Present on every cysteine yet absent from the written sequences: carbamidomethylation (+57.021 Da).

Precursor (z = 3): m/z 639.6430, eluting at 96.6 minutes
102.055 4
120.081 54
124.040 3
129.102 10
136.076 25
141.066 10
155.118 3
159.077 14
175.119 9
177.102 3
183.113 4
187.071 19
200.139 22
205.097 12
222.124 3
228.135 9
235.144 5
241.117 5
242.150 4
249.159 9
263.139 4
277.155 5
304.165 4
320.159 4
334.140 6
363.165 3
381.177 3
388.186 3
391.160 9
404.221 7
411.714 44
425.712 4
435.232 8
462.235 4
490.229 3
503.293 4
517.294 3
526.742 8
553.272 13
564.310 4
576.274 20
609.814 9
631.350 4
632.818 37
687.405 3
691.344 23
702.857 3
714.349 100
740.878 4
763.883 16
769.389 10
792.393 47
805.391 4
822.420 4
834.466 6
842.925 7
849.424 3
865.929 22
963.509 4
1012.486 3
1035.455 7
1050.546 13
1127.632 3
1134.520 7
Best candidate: GEFGVYLVS(fo)DGSSRPYR
Estimated confidence: probable
Modifications: formylation on S9
Precursor mass error: +0.4 ppm
Explained intensity: 71%
Bond coverage: 10 of 16
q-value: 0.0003
Species: Mus musculus
Order not shown by the fragments: G1-E2, S9-D10, G11-R14, P15-Y16
Ions assigned: 102.055 (immonium E); 120.081 (immonium F); 136.076 (immonium Y); 159.077 (a2); 175.119 (y1); 177.102 (int. FG-CO); 187.071 (b2); 205.097 (int. FG); 235.144 (int. VY-CO); 249.159 (int. YL-CO); 263.139 (int. VY); 277.155 (int. YL); 304.165 (int. FGV); 320.159 (int. GVY); 334.140 (b3); 363.165 (a4); 391.160 (b4); 411.714 (y7^2+); 435.232 (y3); 462.235 (a5); 490.229 (b5); 526.742 (y9^2+); 576.274 (y10^2+); 632.818 (y11^2+); 714.349 (y12^2+); 763.883 (y13^2+); 792.393 (y14^2+); 805.391 (y7-NH3); 822.420 (y7); 865.929 (y15^2+); 1035.455 (y9-NH3)

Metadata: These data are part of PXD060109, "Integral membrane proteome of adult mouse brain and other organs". The sample comes from Mus musculus. Sample details: genotype: wild type; material: heart; extract: integral membrane fraction (carbonate-extracted); time: adult. The protease used was trypsin.